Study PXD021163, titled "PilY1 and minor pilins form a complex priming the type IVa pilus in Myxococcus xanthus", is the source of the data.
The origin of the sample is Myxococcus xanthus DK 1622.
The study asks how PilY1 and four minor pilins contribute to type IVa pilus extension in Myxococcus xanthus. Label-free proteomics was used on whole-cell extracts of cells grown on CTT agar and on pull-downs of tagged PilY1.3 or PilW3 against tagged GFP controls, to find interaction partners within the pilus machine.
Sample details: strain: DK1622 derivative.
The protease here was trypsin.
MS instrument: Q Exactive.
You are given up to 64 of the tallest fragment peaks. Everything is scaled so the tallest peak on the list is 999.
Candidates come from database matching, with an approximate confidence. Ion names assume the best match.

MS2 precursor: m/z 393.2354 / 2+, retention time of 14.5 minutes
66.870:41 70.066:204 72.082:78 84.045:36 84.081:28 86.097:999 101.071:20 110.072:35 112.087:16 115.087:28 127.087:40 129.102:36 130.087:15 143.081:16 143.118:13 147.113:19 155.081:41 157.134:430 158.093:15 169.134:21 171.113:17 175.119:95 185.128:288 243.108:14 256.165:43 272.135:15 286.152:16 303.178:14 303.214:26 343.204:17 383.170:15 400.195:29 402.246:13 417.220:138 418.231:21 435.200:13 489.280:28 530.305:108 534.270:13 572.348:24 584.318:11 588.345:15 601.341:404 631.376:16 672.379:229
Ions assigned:
mz,ion
175.12,y1+
303.18,y2+
417.22,y3+
530.31,y4+
601.34,y5+
672.38,y6+
185.13,b2+
256.17,b3+
158.09,y1-NH3+
286.15,y2-NH3+
400.20,y3-NH3+
584.32,y5-NH3+
157.13,a2+
115.09,internal AA-CO
143.08,internal AA
243.11,internal NQ
84.05,imm Q-NH3
86.10,imm L/I
101.07,imm Q
112.09,imm R-NH3
Putative peptide: LAAINQR [secure]
Monoisotopic mass: 784.4555 Da
Precursor mass error: +0.9 ppm
Intensity explained: 79%
Backbone bonds with an ion: 6 of 6
Organism: Myxococcus xanthus
Observed mass: 784.456 Da
Residues the ladder does not order: none